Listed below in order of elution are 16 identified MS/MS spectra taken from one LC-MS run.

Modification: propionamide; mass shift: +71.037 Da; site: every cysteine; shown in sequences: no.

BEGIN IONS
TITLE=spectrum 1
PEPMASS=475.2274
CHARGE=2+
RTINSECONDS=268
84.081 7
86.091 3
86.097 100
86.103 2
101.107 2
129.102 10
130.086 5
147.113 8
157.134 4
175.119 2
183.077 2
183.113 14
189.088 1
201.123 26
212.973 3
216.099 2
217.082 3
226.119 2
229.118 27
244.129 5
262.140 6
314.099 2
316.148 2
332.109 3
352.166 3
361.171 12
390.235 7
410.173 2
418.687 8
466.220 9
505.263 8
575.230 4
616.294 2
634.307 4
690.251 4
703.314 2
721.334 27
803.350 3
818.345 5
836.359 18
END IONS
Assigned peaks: 147.113 y1, 262.140 y2, 390.235 y3, 505.263 y4, 634.307 y5, 721.334 y6, 361.171 y6^2, 836.359 y7, 418.687 y7^2, 229.118 b2, 316.148 b3, 803.350 b7, 129.102 y1-18, 130.086 y1-17, 244.129 y2-18, 616.294 y5-18, 703.314 y6-18, 352.166 y6-18^2, 818.345 y7-18, 410.173 y7-17^2, 201.123 a2, 466.220 precursor-18^2, 189.088 SE-28 internal, 217.082 SE internal, 314.099 DSE-18 internal, 332.109 DSE internal, 84.081 Imm-K-17, 86.097 Imm-L/I, 101.107 Imm-K
Peptide matches: {"LDSEDKDK": "very high"}

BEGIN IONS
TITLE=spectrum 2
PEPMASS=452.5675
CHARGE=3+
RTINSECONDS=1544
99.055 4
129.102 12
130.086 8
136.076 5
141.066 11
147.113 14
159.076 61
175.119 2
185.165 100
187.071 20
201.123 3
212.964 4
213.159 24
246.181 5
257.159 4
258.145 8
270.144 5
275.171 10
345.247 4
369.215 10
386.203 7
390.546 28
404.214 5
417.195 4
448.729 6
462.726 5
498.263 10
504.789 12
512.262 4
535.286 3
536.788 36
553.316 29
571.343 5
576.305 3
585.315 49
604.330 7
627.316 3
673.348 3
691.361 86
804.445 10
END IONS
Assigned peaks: 147.113 y1, 246.181 y2, 345.247 y3, 571.343 y5, 536.788 y9^2, 585.315 y10^2, 390.546 y10^3, 187.071 b2, 129.102 y1-18, 130.086 y1-17, 504.789 y9-64^2, 553.316 y10-64^2, 576.305 y10-18^2, 159.076 a2
Peptide matches: {"DAPPM(+15.99)EKPEVVK": "very high"}
Apparently also in the isolation window: VISSIEQK (2+), giving 213.159 b2, 275.171 y2, 404.214 y3, 604.330 y5, 691.361 y6, 804.445 y7

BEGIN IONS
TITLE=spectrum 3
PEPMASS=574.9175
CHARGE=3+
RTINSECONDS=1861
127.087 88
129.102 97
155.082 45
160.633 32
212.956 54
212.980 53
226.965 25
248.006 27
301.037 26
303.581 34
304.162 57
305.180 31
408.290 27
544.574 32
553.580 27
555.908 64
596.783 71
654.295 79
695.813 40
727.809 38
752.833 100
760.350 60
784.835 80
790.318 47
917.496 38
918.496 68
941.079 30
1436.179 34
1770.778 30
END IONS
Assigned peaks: 304.162 y2, 760.350 y6, 596.783 y9^2, 654.295 y10^2, 727.809 y11^2, 784.835 y12^2, 555.908 y13^3, 155.082 b2, 695.813 y11-64^2, 752.833 y12-64^2, 127.087 a2
Peptide matches: {"GPNM(+15.99)DFREPTEEER": "high"}

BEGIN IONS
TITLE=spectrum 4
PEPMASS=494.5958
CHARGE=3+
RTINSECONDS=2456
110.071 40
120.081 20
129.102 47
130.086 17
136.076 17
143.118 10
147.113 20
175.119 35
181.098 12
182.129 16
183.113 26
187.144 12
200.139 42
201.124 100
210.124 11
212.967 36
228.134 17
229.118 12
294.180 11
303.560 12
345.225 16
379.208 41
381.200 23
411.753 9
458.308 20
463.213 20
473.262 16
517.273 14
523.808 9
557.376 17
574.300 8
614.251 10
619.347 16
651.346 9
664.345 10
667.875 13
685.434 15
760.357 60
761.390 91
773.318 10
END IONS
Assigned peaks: 175.119 y1, 345.225 y3, 458.308 y4, 557.376 y5, 685.434 y6, 411.753 y7^2, 619.347 y10^2, 667.875 y11^2, 463.213 b7^2, 523.808 y9-17^2, 181.098 b2-64, 473.262 precursor-64^3, 379.208 QLH internal, 110.071 Imm-H
Peptide matches: {"M(+15.99)PCQLHQVIVAR": "very high"}

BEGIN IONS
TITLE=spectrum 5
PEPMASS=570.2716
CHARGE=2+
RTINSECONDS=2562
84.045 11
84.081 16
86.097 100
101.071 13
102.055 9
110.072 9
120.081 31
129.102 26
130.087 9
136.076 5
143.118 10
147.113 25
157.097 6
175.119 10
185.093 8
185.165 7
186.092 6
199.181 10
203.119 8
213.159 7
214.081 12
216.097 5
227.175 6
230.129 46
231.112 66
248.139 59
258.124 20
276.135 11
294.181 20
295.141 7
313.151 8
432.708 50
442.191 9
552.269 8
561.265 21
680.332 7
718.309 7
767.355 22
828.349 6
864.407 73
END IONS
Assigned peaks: 147.113 y1, 294.181 y2, 552.269 y4, 680.332 y5, 767.355 y6, 864.407 y7, 432.708 y7^2, 276.135 b2, 129.102 y1-18, 130.087 y1-17, 258.124 b2-18, 828.349 b7-18, 101.071 a1, 248.139 a2, 561.265 precursor-18^2, 157.097 PS-28 internal, 185.093 PS internal, 216.097 SQ internal, 295.141 PSQ-18 internal, 313.151 PSQ internal, 442.191 PSQE internal, 84.045 Imm-E-18, 84.081 Imm-K-17, 102.055 Imm-E, 120.081 Imm-F
Peptide matches: {"QFPSQEEFK": "very high"}

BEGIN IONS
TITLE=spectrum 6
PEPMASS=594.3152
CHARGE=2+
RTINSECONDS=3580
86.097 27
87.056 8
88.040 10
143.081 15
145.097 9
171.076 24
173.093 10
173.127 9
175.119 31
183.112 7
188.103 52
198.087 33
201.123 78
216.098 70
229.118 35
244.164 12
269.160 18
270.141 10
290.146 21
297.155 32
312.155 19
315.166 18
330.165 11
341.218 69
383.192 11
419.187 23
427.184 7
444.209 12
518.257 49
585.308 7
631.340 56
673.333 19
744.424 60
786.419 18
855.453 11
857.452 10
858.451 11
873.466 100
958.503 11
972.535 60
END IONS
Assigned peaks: 175.119 y1, 290.146 y2, 419.187 y3, 518.257 y4, 631.340 y5, 744.424 y6, 873.466 y7, 972.535 y8, 216.098 b2, 315.166 b3, 444.209 b4, 855.453 y7-18, 198.087 b2-18, 297.155 b3-18, 427.184 b4-17, 87.056 a1, 188.103 a2, 585.308 precursor-18^2, 173.127 TV-28 internal, 183.112 TV-18 internal, 201.123 TV internal, 86.097 Imm-L/I, 88.040 Imm-D
Peptide matches: {"NTVELLVEDR": "very high"}
Apparently also in the isolation window: DLTALSNMPPK (2+), giving 229.118 b2, 244.164 y2, 330.165 b3, 341.218 y3, 673.333 y6, 786.419 y7, 857.452 y8, 958.503 y9

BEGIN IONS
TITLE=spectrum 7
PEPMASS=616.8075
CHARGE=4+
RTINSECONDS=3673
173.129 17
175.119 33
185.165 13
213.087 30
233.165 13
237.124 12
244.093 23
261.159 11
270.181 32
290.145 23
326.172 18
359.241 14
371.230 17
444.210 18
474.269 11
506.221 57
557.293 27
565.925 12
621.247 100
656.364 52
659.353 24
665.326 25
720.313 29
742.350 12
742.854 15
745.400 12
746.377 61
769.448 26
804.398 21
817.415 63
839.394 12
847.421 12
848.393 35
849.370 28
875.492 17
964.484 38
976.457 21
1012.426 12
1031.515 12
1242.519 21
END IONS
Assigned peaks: 175.119 y1, 290.145 y2, 506.221 y4, 621.247 y5, 720.313 y6, 849.370 y7, 1012.426 y8, 1242.519 y10, 742.350 y12^2, 848.393 y14^2, 565.925 y14^3, 656.364 b6, 769.448 b7, 839.394 y14-18^2, 964.484 b9-17, 185.165 a2, 213.087 PD internal, 326.172 LPD internal, 371.230 LKE internal, 444.210 KEDA internal, 742.854 y12^2 M+1
Peptide matches: {"VLKEDALPDLKTEYEVDSEDR": "very high"}

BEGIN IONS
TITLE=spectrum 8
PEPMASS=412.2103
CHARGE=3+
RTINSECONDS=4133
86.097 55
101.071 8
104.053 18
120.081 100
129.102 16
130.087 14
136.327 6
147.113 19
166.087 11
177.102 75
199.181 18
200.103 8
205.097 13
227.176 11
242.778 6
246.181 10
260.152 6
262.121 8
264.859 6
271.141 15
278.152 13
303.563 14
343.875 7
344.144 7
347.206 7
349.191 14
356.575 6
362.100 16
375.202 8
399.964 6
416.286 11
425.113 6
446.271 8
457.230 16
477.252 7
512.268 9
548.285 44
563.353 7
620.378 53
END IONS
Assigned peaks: 147.113 y1, 278.152 y2, 349.191 y3, 477.252 y4, 548.285 y5, 227.176 b2, 457.230 b4, 129.102 y1-18, 130.087 y1-17, 199.181 a2, 271.141 AQA internal, 344.144 IDD internal, 362.100 DDM internal, 86.097 Imm-L/I, 101.071 Imm-Q, 104.053 Imm-M
Peptide matches: {"LIDDMVAQAMK": "very high"}
Apparently also in the isolation window: GFGFGLVK (2+), giving 205.097 b2, 246.181 y2, 262.121 b3, 416.286 y4, 563.353 y5, 620.378 y6

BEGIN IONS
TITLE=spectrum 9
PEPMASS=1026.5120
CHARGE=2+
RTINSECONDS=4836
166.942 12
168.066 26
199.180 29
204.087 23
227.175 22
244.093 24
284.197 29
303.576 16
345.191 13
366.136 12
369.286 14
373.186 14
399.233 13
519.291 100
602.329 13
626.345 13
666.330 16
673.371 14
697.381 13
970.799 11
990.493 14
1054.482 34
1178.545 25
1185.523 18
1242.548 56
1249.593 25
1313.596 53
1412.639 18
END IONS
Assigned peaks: 519.291 y5, 666.330 y6, 1054.482 y10, 1185.523 y11, 1242.548 y12, 1313.596 y13, 1412.639 y14, 227.175 b2, 284.197 b3, 602.329 y6-64, 990.493 y10-64, 1178.545 y12-64, 1249.593 y13-64, 199.180 a2, 244.093 DQ internal, 373.186 PGAF internal
Peptide matches: {"IIGLDQVAGMSETAM(+15.99)PGAFK": "high"}

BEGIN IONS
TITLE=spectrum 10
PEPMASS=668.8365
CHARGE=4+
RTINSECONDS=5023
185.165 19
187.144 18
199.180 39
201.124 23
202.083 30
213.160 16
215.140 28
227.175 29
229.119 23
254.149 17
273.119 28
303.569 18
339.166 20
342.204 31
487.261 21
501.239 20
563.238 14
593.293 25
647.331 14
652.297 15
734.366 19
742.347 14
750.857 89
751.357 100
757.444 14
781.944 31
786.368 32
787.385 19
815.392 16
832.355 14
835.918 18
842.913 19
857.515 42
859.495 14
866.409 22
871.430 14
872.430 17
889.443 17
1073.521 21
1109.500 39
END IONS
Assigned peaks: 647.331 y6, 734.366 y7, 871.430 y8, 1073.521 y10, 750.857 y14^2, 786.368 y15^2, 842.913 y16^2, 202.083 b2, 273.119 b3, 889.443 b9, 742.347 y14-17^2, 872.430 b9-17, 751.357 y14^2 M+1
Peptide matches: {"NSAFPTGTIVLAPSGWTTHSISNGEK": "high"}

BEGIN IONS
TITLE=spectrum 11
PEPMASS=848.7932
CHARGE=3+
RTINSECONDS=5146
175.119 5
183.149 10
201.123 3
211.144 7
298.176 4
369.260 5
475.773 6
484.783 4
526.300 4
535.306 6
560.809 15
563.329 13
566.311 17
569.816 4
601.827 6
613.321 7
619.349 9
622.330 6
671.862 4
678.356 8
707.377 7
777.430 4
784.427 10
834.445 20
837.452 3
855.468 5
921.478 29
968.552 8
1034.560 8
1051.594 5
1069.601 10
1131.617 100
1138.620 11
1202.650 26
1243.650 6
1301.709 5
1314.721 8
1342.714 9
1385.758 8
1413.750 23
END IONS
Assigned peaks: 175.119 y1, 563.329 y4, 678.356 y5, 777.430 y6, 834.445 y7, 921.478 y8, 1034.560 y9, 1131.617 y10, 566.311 y10^2, 1202.650 y11, 601.827 y11^2, 1301.709 y12, 369.260 b3, 855.468 b9, 968.552 b10, 484.783 b10^2, 1069.601 b11, 535.306 b11^2, 1243.650 b12, 622.330 b12^2, 1342.714 b13, 671.862 b13^2, 1413.750 b14, 707.377 b14^2, 837.452 b9-18, 475.773 b10-18^2, 1051.594 b11-18, 526.300 b11-18^2, 613.321 b12-18^2, 1314.721 a13, 1385.758 a14, 183.149 PL-28 internal, 201.123 SL internal, 211.144 PL internal, 298.176 PLS internal
Peptide matches: {"VLRPGSSASLTCVAPLSGVDFQLR": "very high"}

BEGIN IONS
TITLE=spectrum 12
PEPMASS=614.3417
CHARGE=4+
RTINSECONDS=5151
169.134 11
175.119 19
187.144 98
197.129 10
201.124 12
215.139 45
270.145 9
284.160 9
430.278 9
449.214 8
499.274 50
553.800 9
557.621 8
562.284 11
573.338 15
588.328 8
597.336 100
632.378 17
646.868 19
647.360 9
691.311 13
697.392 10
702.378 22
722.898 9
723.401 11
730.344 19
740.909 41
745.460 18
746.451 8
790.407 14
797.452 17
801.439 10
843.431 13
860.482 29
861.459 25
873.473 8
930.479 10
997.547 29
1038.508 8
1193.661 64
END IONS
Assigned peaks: 175.119 y1, 632.378 y6, 745.460 y7, 860.482 y8, 997.547 y9, 499.274 y9^2, 1193.661 y11, 597.336 y11^2, 646.868 y12^2, 697.392 y13^2, 740.909 y14^2, 797.452 y15^2, 215.139 b2, 790.407 b8, 861.459 b9, 588.328 y11-18^2, 197.129 b2-18, 843.431 b9-18, 187.144 a2, 201.124 LS internal, 449.214 PVHD internal
Peptide matches: {"TIIGSFNGALSTVPVHDLGSTVIR": "very high"}

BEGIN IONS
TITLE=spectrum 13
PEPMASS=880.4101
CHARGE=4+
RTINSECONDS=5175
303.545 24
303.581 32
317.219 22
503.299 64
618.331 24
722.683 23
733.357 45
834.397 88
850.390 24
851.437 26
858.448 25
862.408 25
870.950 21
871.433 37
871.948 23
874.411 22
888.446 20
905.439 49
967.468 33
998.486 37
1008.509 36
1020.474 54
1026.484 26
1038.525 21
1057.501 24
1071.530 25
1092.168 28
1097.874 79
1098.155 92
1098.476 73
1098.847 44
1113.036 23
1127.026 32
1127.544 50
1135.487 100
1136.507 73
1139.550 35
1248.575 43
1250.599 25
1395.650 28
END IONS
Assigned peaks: 317.219 y3, 503.299 y4, 618.331 y5, 733.357 y6, 834.397 y7, 905.439 y8, 1020.474 y9, 1135.487 y10, 1248.575 y11, 998.486 b17^2, 1139.550 b10-17, 1127.026 b19-18^2
Peptide matches: {"NLSQILSDREEIAHNM(+15.99)QCTLDDATDDWGIK": "high"}

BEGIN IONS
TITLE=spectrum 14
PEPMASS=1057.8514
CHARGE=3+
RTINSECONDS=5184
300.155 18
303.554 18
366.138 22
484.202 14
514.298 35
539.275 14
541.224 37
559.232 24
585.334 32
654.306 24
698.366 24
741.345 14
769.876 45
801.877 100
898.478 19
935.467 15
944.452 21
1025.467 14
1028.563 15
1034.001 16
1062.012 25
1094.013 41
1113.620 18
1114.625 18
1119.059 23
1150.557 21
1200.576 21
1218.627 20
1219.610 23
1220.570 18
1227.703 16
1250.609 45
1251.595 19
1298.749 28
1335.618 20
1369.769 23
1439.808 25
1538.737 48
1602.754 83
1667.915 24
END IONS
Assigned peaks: 1220.570 y10, 1335.618 y11, 1602.754 y14, 801.877 y14^2, 944.452 y17^2, 1094.013 y20^2, 1150.557 y21^2, 1250.609 y23^2, 559.232 b6, 769.876 y14-64^2, 1062.012 y20-64^2, 484.202 b5-18, 541.224 b6-18, 654.306 b7-18, 300.155 IGE internal
Peptide matches: {"SVEDAGITVIGELGLDPGLDHM(+15.99)LAM(+15.99)ETIDK": "high"}

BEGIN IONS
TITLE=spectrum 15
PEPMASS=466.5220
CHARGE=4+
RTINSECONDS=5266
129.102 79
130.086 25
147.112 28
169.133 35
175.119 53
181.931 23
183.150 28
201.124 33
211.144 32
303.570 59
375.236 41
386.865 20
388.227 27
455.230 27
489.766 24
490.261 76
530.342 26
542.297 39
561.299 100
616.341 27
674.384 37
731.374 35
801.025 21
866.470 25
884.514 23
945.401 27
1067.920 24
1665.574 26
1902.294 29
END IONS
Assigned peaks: 175.119 y1, 375.236 y3, 490.261 y4, 561.299 y5, 674.384 y6, 884.514 y8, 542.297 b6, 866.470 b9
Peptide matches: {"KEGGLGPLNIPLLADVTR": "high"}

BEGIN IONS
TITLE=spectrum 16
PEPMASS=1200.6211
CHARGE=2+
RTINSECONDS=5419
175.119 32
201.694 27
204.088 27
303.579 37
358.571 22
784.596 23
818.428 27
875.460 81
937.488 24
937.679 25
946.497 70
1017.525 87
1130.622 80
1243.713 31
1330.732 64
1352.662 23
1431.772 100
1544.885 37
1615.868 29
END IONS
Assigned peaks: 175.119 y1, 818.428 y7, 875.460 y8, 946.497 y9, 1017.525 y10, 1130.622 y11, 1243.713 y12, 1330.732 y13, 1431.772 y14, 1544.885 y15
Peptide matches: {"YDELYTALTSLLAAGSQLDTVR": "high"}

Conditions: Source species: Bos taurus. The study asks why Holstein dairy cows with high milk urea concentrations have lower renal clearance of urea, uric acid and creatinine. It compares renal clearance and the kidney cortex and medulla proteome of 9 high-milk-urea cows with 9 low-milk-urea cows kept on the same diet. Digestion: trypsin. The data come from Q Exactive HF.